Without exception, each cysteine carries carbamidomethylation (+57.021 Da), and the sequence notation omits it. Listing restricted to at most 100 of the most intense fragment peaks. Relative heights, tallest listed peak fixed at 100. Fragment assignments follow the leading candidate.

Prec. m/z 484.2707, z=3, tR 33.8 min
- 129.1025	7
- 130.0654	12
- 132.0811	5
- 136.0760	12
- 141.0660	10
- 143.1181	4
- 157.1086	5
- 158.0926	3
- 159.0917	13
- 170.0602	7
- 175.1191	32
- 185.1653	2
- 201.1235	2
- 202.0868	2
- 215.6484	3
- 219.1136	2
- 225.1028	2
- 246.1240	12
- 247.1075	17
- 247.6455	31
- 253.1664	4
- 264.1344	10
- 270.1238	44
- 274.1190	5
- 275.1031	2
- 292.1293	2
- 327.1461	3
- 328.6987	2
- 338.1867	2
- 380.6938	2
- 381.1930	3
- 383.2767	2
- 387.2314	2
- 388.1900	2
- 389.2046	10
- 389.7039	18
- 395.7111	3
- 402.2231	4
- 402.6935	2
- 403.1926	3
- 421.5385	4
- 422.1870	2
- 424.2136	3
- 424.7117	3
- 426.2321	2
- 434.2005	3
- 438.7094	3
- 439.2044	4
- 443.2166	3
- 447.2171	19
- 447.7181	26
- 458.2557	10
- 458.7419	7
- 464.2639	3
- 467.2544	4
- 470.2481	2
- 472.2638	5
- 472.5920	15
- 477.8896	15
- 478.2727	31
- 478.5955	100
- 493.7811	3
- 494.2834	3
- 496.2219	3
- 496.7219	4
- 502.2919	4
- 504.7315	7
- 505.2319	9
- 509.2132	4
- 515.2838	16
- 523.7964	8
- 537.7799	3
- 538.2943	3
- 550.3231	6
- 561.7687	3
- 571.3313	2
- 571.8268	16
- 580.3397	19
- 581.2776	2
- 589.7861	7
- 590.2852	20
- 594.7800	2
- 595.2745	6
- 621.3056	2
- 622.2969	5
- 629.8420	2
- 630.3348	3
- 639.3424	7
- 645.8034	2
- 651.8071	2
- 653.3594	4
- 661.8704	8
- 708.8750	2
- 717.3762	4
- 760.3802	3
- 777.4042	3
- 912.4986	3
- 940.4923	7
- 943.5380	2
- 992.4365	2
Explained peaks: 175.1191 (y1 +R), 494.2834 (y3 +YR), 247.6455 (y3^2), 777.4042 (y6 +PGE), 389.2046 (y6^2), 467.2544 (y7^2 +R), 523.7964 (y8^2 +L), 580.3397 (y9^2 +L), 387.2314 (y9^3), 661.8704 (y10^2 +Y), 292.1293 (b2 +QY), 157.1086 (y1-H2O), 158.0926 (y1-NH3), 760.3802 (y6-NH3), 380.6938 (y6-NH3^2), 458.7419 (y7-NH3^2), 515.2838 (y8-NH3^2), 571.3313 (y9-H2O^2), 571.8268 (y9-NH3^2), 653.3594 (y10-NH3^2), 274.1190 (b2-H2O), 275.1031 (b2-NH3), 388.1900 (b3-NH3), 328.6987 (b5-H2O^2), 940.4923 (b8-NH3), 629.8420 (b10-H2O^2), 630.3348 (b10-NH3^2), 264.1344 (a2), 478.5955 (precursor-NH3^3), 383.2767 (LLR internal), 136.0760 (imm(Y))
Candidates:
  QYLLRPGEYRR - 99%
Mods: none
Chemical formula: C65H103N21O17
Mass error: +4.3 ppm
Explained intensity: 42%
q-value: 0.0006
Protein: Gamma-crystallin B (CRYGB, P07316)
Organism: Homo sapiens
Measured neutral mass: 1449.790 Da
Order taken from the database: P6-E8, Y9-R10

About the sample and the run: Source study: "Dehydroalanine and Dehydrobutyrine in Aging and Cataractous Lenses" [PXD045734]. Organism(s): Homo sapiens. Sample conditions: material: lens fiber cells; extract: urea-insoluble fraction; lens region: inner nucleus. Digestion was done with trypsin. Instrument and fragmentation method: Q Exactive, HCD.